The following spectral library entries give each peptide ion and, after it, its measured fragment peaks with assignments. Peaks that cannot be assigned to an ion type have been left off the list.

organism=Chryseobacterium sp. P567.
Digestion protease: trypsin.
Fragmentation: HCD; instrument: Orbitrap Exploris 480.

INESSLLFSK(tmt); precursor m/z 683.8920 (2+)
610.376 | 100 (y3+)
723.460 | 67 (y4+)
463.308 | 64 (y2+)
376.276 | 32 (y1+)
228.134 | 27 (b2+)
230.170 | 21 (cleaved tag)
836.543 | 20 (y5+)
244.093 | 20 (internal-NE)
923.575 | 20 (y6+)
1010.607 | 17 (y7+)
357.177 | 11 (b3+)
1139.650 | 8 (y8+)
270.145 | 8 (internal-SSL-H2O)
513.231 | 8 (b5-H2O+)
183.113 | 8 (internal-SL-H2O)
211.108 | 7 (b2-NH3+)
120.081 | 7 (immonium F)
331.125 | 6 (internal-NES)
313.114 | 6 (internal-NES-H2O)
226.082 | 6 (internal-NE-H2O)
200.139 | 5 (a2+)
216.098 | 5 (internal-NE-CO)
340.150 | 4 (b3-NH3+)
288.155 | 3 (internal-SSL)
644.324 | 3 (b6+)
531.241 | 3 (b5+)
592.366 | 3 (y3-H2O+)
514.214 | 3 (b5-NH3+)
427.181 | 3 (b4-NH3+)
201.123 | 3 (internal-SL)
426.199 | 3 (b4-H2O+)
401.240 | 3 (internal-SSLL)
626.314 | 2 (b6-H2O+)
Estimated confidence: firm, 99%

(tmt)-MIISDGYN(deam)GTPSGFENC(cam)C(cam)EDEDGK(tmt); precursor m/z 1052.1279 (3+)
433.297 | 100 (y2+)
789.436 | 58 (b5+)
587.378 | 54 (b3+)
1009.522 | 54 (b7+)
792.391 | 54 (y5+)
548.324 | 51 (y3+)
846.458 | 50 (b6+)
474.294 | 49 (b2+)
1282.617 | 44 (b10+)
1081.467 | 43 (y7+)
677.366 | 42 (y4+)
921.435 | 34 (y6+)
1124.548 | 32 (b8+)
981.523 | 28 (a7+)
1181.569 | 28 (b9+)
230.170 | 27 (cleaved tag)
136.076 | 26 (immonium Y)
361.211 | 25 (b1+)
1355.538 | 23 (y9+)
936.880 | 23 (y14++)
1241.496 | 22 (y8+)
376.275 | 19 (y1+)
674.409 | 19 (b4+)
1254.622 | 19 (a10+)
518.224 | 18 (internal-PSGFE)
120.080 | 17 (immonium F)
1264.608 | 15 (b10-H2O+)
242.113 | 14 (internal-PSG)
1484.586 | 14 (y10+)
659.355 | 13 (y4-H2O+)
224.103 | 13 (internal-PSG-H2O)
903.425 | 12 (y6-H2O+)
133.043 | 10 (immonium C(cam))
185.092 | 10 (internal-PS)
389.182 | 9 (internal-PSGF)
632.268 | 9 (internal-PSGFEN)
275.081 | 7 (internal-NC(cam))
157.097 | 7 (internal-PS-CO)
274.103 | 7 (internal-N(deam)GT)
928.375 | 7 (y14-NH3++)
177.102 | 6 (internal-GF-CO)
774.382 | 6 (y5-H2O+)
205.097 | 5 (internal-GF)
333.215 | 5 (a1+)
277.118 | 5 (internal-FE)
1153.573 | 5 (a9+)
446.299 | 5 (a2+)
1338.511 | 5 (y9-NH3+)
145.061 | 5 (internal-SG)
1872.751 | 5 (y14+)
290.081 | 5 (internal-C(cam)E)
167.081 | 5 (internal-PS-H2O)
Estimated confidence: firm, 99%

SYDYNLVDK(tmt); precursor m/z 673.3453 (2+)
590.370 | 100 (y3+)
491.302 | 90 (y2+)
376.275 | 82 (y1+)
223.107 | 80 (a2+)
366.129 | 49 (b3+)
251.102 | 47 (b2+)
703.454 | 41 (y4+)
136.076 | 36 (immonium Y)
817.496 | 34 (y5+)
230.170 | 33 (cleaved tag)
279.097 | 20 (internal-YD)
278.113 | 16 (internal-YN)
393.140 | 10 (internal-DYN)
980.559 | 9 (y6+)
1095.586 | 8 (y7+)
200.139 | 7 (internal-NL-CO)
228.134 | 7 (internal-NL)
572.364 | 7 (y3-H2O+)
348.119 | 6 (b3-H2O+)
800.471 | 6 (y5-NH3+)
626.208 | 6 (b5-NH3+)
233.092 | 5 (b2-H2O+)
1078.559 | 5 (y7-NH3+)
756.317 | 4 (b6+)
506.224 | 4 (internal-DYNL)
501.198 | 4 (a4+)
391.198 | 4 (internal-YNL)
511.182 | 4 (b4-H2O+)
473.295 | 3 (y2-H2O+)
529.193 | 2 (b4+)
442.160 | 2 (internal-YDY)
643.234 | 2 (b5+)
963.534 | 2 (y6-NH3+)
Estimated confidence: firm, 99%